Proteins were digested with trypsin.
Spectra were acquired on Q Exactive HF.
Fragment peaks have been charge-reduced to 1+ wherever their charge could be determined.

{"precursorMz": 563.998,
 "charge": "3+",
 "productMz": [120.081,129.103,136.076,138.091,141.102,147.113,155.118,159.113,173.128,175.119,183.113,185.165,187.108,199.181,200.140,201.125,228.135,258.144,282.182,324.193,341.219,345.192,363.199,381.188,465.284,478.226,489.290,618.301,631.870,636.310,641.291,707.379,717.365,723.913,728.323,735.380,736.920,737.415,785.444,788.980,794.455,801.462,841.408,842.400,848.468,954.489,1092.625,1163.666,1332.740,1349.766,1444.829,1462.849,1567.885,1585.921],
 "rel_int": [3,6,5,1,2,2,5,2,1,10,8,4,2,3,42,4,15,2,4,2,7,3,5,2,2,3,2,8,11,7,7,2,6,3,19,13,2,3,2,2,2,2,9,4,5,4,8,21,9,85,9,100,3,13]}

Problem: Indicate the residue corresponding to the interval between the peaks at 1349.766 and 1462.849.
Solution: It works out to 113.083, which fits leucine or isoleucine (L/I) (residue mass 113.084).

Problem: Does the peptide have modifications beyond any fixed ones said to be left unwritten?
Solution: No, there is none to report.

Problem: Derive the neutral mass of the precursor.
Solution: The value is 1688.972 Da, the product of (m/z − 1.00728) and 3.

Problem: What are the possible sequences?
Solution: NLLSVAYKNVVGTRR, probability 0.99

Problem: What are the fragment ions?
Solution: {"y13": 1462.849, "y12": 1349.766, "a2": 200.140, "y10": 1163.666, "b2": 228.135, "y11++": 631.870, "y1": 175.119, "y13-H2O": 1444.829, "y12-NH3": 1332.740, "int. LS-H2O": 183.113, "y9": 1092.625, "b3": 341.219, "Imm-Y": 136.076, "int. LS": 201.125, "b3-NH3": 324.193, "int. SV-CO": 159.113, "int. SV": 187.108, "int. SVA": 258.144, "y8++": 465.284, "y4": 489.290, "y7": 801.462, "int. LS-CO": 173.128}

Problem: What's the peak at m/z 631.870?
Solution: m/z 631.870 = y11++; the last 11 residues (VAYKNVVGTRR), charge 2+.

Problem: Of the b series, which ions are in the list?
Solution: b2 and b3.